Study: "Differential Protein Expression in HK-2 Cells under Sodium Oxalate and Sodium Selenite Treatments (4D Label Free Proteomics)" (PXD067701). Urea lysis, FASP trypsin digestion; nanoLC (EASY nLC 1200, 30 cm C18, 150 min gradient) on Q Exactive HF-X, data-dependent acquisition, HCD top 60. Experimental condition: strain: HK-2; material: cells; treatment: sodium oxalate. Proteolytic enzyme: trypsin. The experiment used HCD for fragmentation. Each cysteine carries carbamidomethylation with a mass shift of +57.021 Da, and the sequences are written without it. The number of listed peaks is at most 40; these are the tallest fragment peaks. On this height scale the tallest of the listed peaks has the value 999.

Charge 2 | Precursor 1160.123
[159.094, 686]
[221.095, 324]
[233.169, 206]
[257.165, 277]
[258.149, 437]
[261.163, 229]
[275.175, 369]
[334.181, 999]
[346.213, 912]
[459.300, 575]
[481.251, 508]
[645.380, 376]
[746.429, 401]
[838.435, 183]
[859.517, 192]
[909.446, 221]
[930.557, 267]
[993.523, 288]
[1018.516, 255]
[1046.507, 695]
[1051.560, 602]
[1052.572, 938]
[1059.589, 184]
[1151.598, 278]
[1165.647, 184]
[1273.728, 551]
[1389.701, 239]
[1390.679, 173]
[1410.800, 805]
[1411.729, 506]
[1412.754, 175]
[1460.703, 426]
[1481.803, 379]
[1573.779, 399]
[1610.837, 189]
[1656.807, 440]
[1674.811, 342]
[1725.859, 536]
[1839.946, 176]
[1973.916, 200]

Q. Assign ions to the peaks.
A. imm(W) = 159.094, b2 = 221.095, IF-CO internal = 233.169, y2-H2O = 257.165, y2-NH3 = 258.149, IF internal = 261.163, y2 = 275.175, b3 = 334.181, y3 = 346.213, y4 = 459.300, b4 = 481.251, y5 = 645.380, y6 = 746.429, y7 = 859.517, b8 = 909.446, y8 = 930.557, y17++ = 993.523, a9 = 1018.516, b9 = 1046.507, y9 = 1059.589, parent-NH3++ = 1151.598, y11 = 1273.728, b12 = 1389.701, y12 = 1410.800, b13 = 1460.703, y13 = 1481.803, b14 = 1573.779

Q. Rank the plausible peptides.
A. GYIFIDEAHITEALTWLAQK
Probability: 99%

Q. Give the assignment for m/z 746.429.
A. The ion y6 accounts for m/z 746.429: the last 6 residues (TWLAQK), charge 1+.